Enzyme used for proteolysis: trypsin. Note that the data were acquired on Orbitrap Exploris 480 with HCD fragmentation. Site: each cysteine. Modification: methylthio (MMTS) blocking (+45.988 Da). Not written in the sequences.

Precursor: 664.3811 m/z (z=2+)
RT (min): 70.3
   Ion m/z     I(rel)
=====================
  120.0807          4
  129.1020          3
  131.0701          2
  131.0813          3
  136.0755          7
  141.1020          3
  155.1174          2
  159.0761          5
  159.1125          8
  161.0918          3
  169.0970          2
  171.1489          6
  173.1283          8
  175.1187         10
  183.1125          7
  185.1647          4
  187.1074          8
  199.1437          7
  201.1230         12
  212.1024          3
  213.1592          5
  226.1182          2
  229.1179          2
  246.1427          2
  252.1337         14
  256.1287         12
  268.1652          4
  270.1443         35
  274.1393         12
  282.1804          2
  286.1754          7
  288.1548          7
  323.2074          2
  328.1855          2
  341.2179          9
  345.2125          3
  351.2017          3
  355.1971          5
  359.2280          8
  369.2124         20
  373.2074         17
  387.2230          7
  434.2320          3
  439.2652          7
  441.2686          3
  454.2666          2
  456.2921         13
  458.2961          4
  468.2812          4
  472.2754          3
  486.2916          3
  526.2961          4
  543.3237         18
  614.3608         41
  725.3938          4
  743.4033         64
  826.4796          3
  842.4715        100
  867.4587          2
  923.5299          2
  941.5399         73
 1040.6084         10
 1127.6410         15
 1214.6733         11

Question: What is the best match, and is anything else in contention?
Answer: ISSVVVEASPLAR
Probability: 99%

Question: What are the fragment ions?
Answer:
- internal AS-28, 131.08
- internal AS, 159.08
- internal SV-28, 159.11
- internal SV-18, 169.10
- internal VV-28, 171.15
- a2, 173.13
- y1, 175.12
- b2-18, 183.11
- internal SV, 187.11
- internal VV, 199.14
- b2, 201.12
- internal VE, 229.12
- internal ASP, 256.13
- internal SVV-18, 268.17
- b3-18, 270.14
- internal SSV, 274.14
- internal PLA, 282.18
- internal SVV, 286.18
- b3, 288.15
- internal VVE, 328.19
- a4, 359.23
- b4-18, 369.21
- internal SSVV, 373.21
- b4, 387.22
- y4-17, 439.27
- y4, 456.29
- a5, 458.30
- b5-18, 468.28
- b5, 486.29
- y5-17, 526.30
- y5, 543.32
- y6, 614.36
- y7-18, 725.39
- y7, 743.40
- y8, 842.47
- y9-18, 923.53
- y9, 941.54
- y10, 1040.61
- y11, 1127.64
- y12, 1214.67

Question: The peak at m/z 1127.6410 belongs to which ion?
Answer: m/z 1127.6410, ion y11, the last 11 residues (SVVVEASPLAR), charge 1+.

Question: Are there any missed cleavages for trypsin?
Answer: No, none.